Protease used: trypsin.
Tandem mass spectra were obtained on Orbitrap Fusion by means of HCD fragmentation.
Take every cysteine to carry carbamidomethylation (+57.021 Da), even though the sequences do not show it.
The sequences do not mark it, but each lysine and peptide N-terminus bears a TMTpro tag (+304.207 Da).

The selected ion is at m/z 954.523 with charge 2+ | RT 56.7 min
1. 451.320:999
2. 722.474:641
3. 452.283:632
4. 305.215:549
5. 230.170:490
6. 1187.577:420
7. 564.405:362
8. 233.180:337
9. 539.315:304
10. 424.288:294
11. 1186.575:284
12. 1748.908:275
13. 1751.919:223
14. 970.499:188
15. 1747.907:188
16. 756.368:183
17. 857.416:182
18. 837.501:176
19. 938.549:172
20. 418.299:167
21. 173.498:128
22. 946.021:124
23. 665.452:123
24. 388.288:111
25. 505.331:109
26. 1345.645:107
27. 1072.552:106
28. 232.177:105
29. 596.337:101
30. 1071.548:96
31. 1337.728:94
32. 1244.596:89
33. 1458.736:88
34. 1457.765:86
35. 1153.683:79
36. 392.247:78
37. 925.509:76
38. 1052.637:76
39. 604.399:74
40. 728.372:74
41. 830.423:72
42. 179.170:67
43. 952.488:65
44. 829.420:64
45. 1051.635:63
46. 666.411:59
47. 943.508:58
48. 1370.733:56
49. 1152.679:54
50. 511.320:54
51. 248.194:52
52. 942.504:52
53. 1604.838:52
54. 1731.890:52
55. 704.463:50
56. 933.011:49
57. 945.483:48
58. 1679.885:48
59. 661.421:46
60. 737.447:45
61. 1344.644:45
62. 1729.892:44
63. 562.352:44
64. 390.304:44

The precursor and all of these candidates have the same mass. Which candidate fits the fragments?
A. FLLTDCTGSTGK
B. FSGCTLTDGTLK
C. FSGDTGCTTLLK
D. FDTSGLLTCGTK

B. For the b and y ions, the match counts are 2 for A, 17 for B, 6 for C and 3 for D.

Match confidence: secure
Assignments:
- cleaved tag, 305.215
- a1, 424.288
- y1, 451.320
- b1, 452.283
- a2, 511.320
- b2, 539.315
- y2, 564.405
- b3, 596.337
- y3, 665.452
- y4-18, 704.463
- y4, 722.474
- a4, 728.372
- b4, 756.368
- a5, 829.420
- y5, 837.501
- b5, 857.416
- y6, 938.549
- a6, 942.504
- a6 M+1, 943.508
- b6-18, 952.488
- b6, 970.499
- y7, 1051.635
- y7 M+1, 1052.637
- b7, 1071.548
- b7 M+1, 1072.552
- y8, 1152.679
- b8, 1186.575
- b10, 1344.644